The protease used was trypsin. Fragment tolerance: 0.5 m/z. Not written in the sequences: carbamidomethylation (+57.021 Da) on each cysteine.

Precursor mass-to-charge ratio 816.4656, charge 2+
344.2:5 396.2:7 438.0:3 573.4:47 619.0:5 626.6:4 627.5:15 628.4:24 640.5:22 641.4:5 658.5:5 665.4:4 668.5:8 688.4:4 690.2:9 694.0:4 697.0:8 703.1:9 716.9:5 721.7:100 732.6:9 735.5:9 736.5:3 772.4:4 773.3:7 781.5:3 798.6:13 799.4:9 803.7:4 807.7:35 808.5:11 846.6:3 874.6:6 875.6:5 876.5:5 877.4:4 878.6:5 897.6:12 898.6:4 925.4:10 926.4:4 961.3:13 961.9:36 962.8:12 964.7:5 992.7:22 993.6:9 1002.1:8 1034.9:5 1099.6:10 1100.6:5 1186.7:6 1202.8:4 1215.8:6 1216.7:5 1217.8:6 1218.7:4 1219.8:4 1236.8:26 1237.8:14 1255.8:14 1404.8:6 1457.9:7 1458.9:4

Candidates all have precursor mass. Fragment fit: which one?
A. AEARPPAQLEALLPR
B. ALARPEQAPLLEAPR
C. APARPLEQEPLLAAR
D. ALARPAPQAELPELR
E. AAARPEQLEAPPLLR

Selected: C, APARPLEQEPLLAAR. The number of matched b and y ions is 1 for A, 2 for B, 13 for C, 5 for D and 1 for E.

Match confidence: firm, 99%
Ion assignments: {"y6": 640.5, "y8 +QE": 897.6, "y11 +PLE": 1236.8, "y11^2+": 619.0, "y12^2+ +R": 697.0, "y13^2+ +A": 732.6, "b4": 396.2, "b7 +PLE": 735.5, "b9 +QE": 992.7, "b11 +PL": 1202.8, "b14 +LAA": 1457.9, "b8-NH3": 846.6, "a9": 964.7, "precursor-H2O^2+": 807.7, "y6 isotope": 641.4, "b7 isotope": 736.5, "y8 isotope": 898.6, "b9 isotope": 993.6, "y11 isotope": 1237.8, "b14 isotope": 1458.9}